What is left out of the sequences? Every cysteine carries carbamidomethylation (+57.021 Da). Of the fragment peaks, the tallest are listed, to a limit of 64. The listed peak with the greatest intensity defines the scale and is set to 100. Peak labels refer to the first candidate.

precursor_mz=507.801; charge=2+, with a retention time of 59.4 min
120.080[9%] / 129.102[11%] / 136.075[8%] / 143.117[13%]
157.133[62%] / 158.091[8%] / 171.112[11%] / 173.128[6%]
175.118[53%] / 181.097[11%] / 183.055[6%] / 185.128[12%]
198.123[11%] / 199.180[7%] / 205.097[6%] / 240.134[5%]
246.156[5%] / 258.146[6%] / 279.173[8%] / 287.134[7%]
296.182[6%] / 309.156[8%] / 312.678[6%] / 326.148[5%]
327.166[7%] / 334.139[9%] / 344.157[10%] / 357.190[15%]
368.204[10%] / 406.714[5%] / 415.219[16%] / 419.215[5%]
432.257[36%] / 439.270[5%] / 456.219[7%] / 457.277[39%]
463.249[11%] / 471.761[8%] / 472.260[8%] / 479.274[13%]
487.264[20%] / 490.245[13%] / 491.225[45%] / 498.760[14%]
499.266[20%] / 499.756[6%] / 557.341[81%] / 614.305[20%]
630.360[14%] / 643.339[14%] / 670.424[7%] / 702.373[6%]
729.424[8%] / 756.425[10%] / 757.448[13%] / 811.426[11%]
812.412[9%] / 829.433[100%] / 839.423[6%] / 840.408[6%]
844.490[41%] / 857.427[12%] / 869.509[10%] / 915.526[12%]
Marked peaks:
| m/z | ion |
|---|---|
| 143.117 | a2 |
| 158.091 | y1-NH3 |
| 171.112 | b2 |
| 175.118 | y1 |
| 240.134 | b3-H2O |
| 258.146 | b3 |
| 279.173 | y5++ |
| 327.166 | b4-H2O |
| 557.341 | y5 |
| 670.424 | y6 |
| 757.448 | y7 |
| 844.490 | y8 |
| 915.526 | y9 |
Best hit: VASSIPTALR (confidence 99%)
Mods: none
Formula: C44H79N13O14
Monoisotopic mass: 1013.5869 Da
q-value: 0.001
Stretches of unproven order: P6-L9
Further peaks fit a co-eluting peptide: TKNNPVLIGEPGVGK [z=3] - y5 457.277, y7 643.339, y8 756.425, y9 869.509

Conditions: The sample material stems from Mycobacterium tuberculosis H37Rv. The protein sample was treated with trypsin for digestion. Measured on Orbitrap Eclipse.